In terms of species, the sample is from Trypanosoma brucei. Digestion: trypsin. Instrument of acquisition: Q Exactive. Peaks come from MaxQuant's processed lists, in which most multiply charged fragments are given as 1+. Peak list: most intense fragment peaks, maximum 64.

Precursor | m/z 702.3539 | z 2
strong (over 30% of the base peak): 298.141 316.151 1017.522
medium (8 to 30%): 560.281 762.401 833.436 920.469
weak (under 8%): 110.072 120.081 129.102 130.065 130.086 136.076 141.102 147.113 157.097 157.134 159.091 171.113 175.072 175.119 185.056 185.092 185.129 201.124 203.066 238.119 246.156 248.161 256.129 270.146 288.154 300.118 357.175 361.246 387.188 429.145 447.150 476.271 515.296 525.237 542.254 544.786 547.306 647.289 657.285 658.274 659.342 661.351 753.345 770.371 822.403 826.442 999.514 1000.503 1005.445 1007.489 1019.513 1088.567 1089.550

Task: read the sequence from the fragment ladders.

With m/z 702.3539 and charge 2+, the precursor has a neutral mass of 1402.693 Da.

y series, C-terminal residue first, counted from water plus a proton (19.018):
y1 147.113: +128.095 = K
y2 248.161: +101.048 = T
y3 361.246: +113.085 = L/I
y4 476.271: +115.025 = D
y5 547.306: +71.035 = A
y6 661.351: +114.045 = N
y7 762.401: +101.050 = T
y8 833.436: +71.035 = A
y9 920.469: +87.033 = S
y10 1017.522: +97.053 = P
y11 1088.567: +71.045 = A
MH+ - last y ion: 315.13 = a gap that may be E + W (this step gives no order)

b-ion series, N-terminus onward, starting at 1.007 (a proton):
b2 203.066: +202.059 = a gap that may be A + M, or D + S (this step gives no order)
b3 316.151: +113.085 = L/I
b4 387.188: +71.037 = A

Partial sequence: <gap 202.059>LAPSATNADLTK. L stands for leucine or isoleucine, which have the same mass.

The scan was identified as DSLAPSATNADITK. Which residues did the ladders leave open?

DS weighs 202.059, for the gap of 202.059.
The peptide's calculated mass is 1402.694 Da.

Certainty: 0.99
Ions assigned:
129.102 → y1-H2O
130.086 → y1-NH3
147.113 → y1
157.097 → int(PS-CO)
157.134 → int(LA-CO)
175.072 → a2
185.056 → b2-H2O
185.092 → int(PS)
185.129 → int(LA)
201.124 → int(SL)
203.066 → b2
238.119 → int(APS-H2O)
248.161 → y2
256.129 → int(APS)
288.154 → a3
298.141 → b3-H2O
316.151 → b3
357.175 → int(PSAT)
361.246 → y3
387.188 → b4
476.271 → y4
542.254 → int(PSATNA)
544.786 → y11++
547.306 → y5
661.351 → y6
762.401 → y7
833.436 → y8
920.469 → y9
999.514 → y10-H2O
1000.503 → y10-NH3
1017.522 → y10
1088.567 → y11